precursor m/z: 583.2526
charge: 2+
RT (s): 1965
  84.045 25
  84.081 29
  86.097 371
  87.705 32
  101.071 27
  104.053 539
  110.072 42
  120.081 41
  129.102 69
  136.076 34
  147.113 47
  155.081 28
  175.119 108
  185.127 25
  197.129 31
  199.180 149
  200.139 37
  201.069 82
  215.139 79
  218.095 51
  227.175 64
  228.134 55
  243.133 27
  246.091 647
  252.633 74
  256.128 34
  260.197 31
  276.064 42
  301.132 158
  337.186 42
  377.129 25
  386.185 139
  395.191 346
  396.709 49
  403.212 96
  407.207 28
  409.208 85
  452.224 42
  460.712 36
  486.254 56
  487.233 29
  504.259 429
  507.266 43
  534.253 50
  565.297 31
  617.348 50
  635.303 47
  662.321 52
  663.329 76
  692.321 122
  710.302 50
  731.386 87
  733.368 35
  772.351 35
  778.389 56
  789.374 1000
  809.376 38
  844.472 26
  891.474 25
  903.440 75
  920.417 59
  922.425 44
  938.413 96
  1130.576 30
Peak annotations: 175.119: y1 +R | 403.212: y3 +PM | 534.253: y4 +M | 635.303: y5 +T | 692.321: y6 +G | 789.374: y7 +P | 395.191: y7^2 | 920.417: y8 +M | 460.712: y8^2 | 246.091: b3 +GGM | 377.129: b4 +M | 386.185: y3-NH3 | 772.351: y7-NH3 | 218.095: a3 | 155.081: internal PG | 256.128: internal PGT | 104.053: M immonium
Match: GGMMPGTMPMR - 99%
Modifications: none
Calculated monoisotopic mass: 1164.4912 Da
Error: -0.5 ppm
Matched intensity: 52%
Bonds covered: 7 of 10
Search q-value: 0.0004
Measured neutral mass: 1164.491 Da
Apparently also in the isolation window: AGLQHPNGQLNIPTMR (3+), giving 407.207: y3 | 504.259: y4 | 507.266: b5 | 617.348: y5 | 731.386: y6 | 844.472: y7 | 903.440: b9 | 1130.576: b11

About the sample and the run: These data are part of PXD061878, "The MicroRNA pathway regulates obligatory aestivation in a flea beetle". This one is from Psylliodes chrysocephalus. Protease: trypsin. Recorded with HCD fragmentation (instrument: Q Exactive).